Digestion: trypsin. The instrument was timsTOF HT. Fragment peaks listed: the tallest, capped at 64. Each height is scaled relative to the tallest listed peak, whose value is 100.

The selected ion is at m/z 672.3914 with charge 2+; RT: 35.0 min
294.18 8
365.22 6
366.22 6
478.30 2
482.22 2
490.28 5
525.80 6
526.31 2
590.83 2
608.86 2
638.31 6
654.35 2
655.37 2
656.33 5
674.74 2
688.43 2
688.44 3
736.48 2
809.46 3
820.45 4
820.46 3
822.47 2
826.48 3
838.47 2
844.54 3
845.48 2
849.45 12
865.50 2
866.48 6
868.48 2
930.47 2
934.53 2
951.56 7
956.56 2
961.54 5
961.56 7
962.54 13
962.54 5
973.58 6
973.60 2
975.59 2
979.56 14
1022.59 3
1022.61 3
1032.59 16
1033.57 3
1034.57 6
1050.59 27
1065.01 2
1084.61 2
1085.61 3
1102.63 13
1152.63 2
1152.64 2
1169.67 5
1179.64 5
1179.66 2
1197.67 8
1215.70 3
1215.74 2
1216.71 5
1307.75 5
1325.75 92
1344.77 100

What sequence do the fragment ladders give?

The precursor, m/z 672.3914 with charge state 2+, has neutral mass 1342.768 Da.

Series: y; read from: C-terminus; start: water plus a proton (19.018):
y2 294.18: +275.16 = a mass that would fit F + K
y3 365.22: +71.04 = A
y4 478.30: +113.08 = L/I
y6 688.44: +210.14 = a mass that would fit L/I + P
y7 844.54: +156.10 = R
y8 973.58: +129.04 = E
y9 1102.63: +129.05 = E
y10 1215.70: +113.07 = L/I
Spacing between the final y ion and MH+: 128.08 = Q

b ladder from the N-terminus, baseline proton = 1.007:
b? 656.33: +655.32 = unidentified residues
b? 866.48: +210.15 = a mass that would fit L/I + P
b? 979.56: +113.08 = L/I
b? 1050.59: +71.03 = A
b? 1197.67: +147.08 = F
Difference between MH+ less water and the last b ion: 128.09 = K

From these steps alone: QLEER<gap 210.15>LAFK. Leu and Ile weigh the same, so both are written L.

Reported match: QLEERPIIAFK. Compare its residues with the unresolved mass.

The gap of 210.15 is PI, calculated 210.137.
Whole peptide: calculated 1342.761 Da, measured 1342.768.

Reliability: 99%
Assigned peaks: 294.18: y2, 365.22: y3, 478.30: y4, 482.22: b4-H2O, 490.28: b8 2+, 525.80: b9 2+, 590.83: b10-NH3 2+, 656.33: b5, 688.44: y6, 844.54: y7, 849.45: b7-NH3, 866.48: b7, 951.56: a8, 956.56: y8-NH3, 961.54: b8-H2O, 962.54: b8-NH3, 962.54: b8-H2O M+1, 973.58: y8, 979.56: b8, 1022.61: a9, 1032.59: b9-H2O, 1033.57: b9-NH3, 1050.59: b9, 1084.61: y9-H2O, 1085.61: y9-NH3, 1102.63: y9, 1169.67: a10, 1179.66: b10-H2O, 1197.67: b10, 1215.70: y10